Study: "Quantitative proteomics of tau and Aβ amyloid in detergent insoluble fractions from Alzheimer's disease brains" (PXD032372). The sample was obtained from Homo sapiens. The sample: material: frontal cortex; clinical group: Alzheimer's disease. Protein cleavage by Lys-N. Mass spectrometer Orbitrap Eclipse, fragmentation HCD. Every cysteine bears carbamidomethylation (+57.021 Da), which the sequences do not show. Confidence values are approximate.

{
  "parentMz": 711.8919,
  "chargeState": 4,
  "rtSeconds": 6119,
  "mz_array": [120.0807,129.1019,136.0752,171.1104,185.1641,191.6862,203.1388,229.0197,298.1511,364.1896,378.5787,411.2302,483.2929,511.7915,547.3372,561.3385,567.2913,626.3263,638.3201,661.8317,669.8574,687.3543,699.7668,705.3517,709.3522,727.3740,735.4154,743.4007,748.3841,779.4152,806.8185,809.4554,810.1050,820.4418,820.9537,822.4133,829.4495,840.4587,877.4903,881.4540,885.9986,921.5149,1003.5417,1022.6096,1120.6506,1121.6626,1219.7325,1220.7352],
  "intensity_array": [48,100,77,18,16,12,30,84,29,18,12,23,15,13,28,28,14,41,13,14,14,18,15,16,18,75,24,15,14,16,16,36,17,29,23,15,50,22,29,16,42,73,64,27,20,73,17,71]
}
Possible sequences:
1) KLTLLSSELEQRASTIAYLTSQLHAA (prob. 0.90)
Mods: none | Chemical formula: C125H210N34O41 | Precursor mass error: -0.3 ppm | Matched intensity: 38% | Bond coverage: 9 of 25 | Taxon: Homo sapiens | Observed mass: 2843.538 Da | Order not fixed by the main ion series: K1-A13, S14-T15, S21-Q22, H24-A26
Marked peaks: 298.1511 [y3], 411.2302 [y4], 626.3263 [y6], 727.3740 [y7], 364.1896 [y7^2], 840.4587 [y8], 735.4154 [b13^2], 829.4495 [b15^2], 885.9986 [b16^2], 921.5149 [b17^2], 709.3522 [y7-H2O], 820.4418 [b15-H2O^2], 820.9537 [b15-NH3^2], 877.4903 [b16-NH3^2], 136.0752 [imm Y]